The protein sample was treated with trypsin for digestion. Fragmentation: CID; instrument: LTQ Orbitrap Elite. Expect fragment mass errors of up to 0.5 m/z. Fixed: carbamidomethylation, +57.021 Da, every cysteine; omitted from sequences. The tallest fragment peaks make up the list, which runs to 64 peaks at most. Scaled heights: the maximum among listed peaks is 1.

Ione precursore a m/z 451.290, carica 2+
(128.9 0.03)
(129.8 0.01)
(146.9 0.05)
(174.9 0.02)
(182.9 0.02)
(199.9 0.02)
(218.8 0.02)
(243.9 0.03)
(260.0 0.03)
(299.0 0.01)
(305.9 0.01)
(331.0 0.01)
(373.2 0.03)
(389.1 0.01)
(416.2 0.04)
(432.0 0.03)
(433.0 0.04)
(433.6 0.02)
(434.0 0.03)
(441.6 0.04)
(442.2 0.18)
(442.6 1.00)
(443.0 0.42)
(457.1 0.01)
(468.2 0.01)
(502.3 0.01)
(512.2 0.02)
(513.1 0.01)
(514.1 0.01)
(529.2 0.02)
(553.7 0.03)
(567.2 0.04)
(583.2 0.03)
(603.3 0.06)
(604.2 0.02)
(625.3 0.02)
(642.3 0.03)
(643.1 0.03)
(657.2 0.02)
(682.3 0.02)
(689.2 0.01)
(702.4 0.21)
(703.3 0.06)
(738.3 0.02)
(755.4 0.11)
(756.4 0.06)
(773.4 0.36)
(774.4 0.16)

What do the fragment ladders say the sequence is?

The precursor at m/z 451.290 with charge 2+ has a neutral mass of 900.565 Da.

Stepping through the y ions from the C-terminus, beginning from water plus a proton (19.018):
y2 260.0: +241.0 = a gap, perhaps K/Q + L/I
y3 373.2: +113.2 = L/I
y5 603.3: +230.1 = a gap, perhaps D + D, or E + T, or M + V
y6 702.4: +99.1 = V
y7 773.4: +71.0 = A
End of the y ladder to MH+: 128.2 = K/Q

The b series is read from the N-terminus and starts from a proton (1.007):
b(n) 529.2: +528.2 = a stretch that the mass alone does not identify
b(n) 642.3: +113.1 = L/I
b(n) 755.4: +113.1 = L/I
Last b ion to whole peptide (MH+, less water): 128.2 = K/Q

Together the steps give (K/Q)AV{230.1}LL(K/Q), with each open stretch written as its mass. I and L are not distinguished.

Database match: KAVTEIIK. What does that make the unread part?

230.1 Da is TE, whose residues add up to 230.090.
Total: 900.564 Da calculated, 900.565 Da from the precursor.

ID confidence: 0.99
Matched peaks:
260.0,y2
373.2,y3
603.3,y5
702.4,y6
773.4,y7
529.2,b5
642.3,b6
755.4,b7
128.9,y1-H2O
512.2,b5-NH3
442.6,parent-H2O^2+
443.0,parent-NH3^2+
604.2,y5 isotope
703.3,y6 isotope
774.4,y7 isotope